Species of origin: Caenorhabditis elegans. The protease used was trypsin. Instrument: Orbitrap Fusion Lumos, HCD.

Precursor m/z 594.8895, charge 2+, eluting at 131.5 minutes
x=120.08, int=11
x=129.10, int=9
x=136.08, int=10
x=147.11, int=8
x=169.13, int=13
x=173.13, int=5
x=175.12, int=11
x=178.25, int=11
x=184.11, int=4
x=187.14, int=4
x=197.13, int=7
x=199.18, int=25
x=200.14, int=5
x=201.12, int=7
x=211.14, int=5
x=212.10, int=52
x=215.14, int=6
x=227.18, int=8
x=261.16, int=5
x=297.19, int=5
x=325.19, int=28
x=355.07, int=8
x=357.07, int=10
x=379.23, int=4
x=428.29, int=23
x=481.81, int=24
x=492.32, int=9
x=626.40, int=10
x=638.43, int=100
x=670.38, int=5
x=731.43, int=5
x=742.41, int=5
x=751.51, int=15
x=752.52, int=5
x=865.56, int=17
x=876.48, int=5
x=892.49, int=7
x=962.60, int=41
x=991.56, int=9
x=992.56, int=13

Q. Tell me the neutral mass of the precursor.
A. Neutral mass: 1187.764 Da; formula: (m/z − 1.00728) × 2.

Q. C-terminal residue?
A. Lysine (K)

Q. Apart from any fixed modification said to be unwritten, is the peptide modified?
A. Nope.

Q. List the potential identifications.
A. LLPNIPLPALK
Est. probability: 99%

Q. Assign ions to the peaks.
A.
m/z 147.11: y1
m/z 428.29: y4
m/z 638.43: y6
m/z 751.51: y7
m/z 865.56: y8
m/z 962.60: y9
m/z 481.81: y9^2+
m/z 227.18: b2
m/z 129.10: y1-H2O
m/z 199.18: a2
m/z 184.11: internal PN-CO
m/z 211.14: internal LP
m/z 212.10: internal PN
m/z 325.19: internal LPN
m/z 379.23: internal PLPA
m/z 492.32: internal PLPAL

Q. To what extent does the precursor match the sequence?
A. From the calculated m/z, 594.8894, an error of +0.2 ppm follows.

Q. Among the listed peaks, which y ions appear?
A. y1, y4, y6, y7, y8 and y9.

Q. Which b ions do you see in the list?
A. b2.